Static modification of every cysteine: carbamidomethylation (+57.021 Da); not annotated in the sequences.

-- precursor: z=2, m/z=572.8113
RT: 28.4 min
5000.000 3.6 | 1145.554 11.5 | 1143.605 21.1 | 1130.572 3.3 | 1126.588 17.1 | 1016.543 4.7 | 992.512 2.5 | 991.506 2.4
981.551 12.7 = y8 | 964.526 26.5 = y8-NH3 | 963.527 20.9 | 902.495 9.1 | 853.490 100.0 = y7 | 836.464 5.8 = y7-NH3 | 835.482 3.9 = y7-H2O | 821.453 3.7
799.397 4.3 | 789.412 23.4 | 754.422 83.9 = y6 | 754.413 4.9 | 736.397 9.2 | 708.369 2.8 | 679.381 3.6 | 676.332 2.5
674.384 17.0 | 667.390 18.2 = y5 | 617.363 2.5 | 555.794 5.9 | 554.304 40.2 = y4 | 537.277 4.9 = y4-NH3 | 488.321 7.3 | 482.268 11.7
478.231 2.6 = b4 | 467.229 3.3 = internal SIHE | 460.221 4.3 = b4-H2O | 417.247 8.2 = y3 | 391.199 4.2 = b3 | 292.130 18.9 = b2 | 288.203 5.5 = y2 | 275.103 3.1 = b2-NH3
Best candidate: YQVSIHEIR
Conf.: 99%
Molecular formula: C51H81N15O15 | Theoretical neutral mass: 1143.6037 Da | Precursor mass error: +3.8 ppm | Cleavages seen: 7 of 8 | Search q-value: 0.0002 | Neutral mass: 1143.608 Da

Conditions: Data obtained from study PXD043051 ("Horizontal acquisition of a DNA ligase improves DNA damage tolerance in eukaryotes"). The biological material was derived from Adineta vaga. The sample: material: whole animal soluble protein extract. The digest was prepared with trypsin. Measurements were performed with timsTOF Pro as the instrument.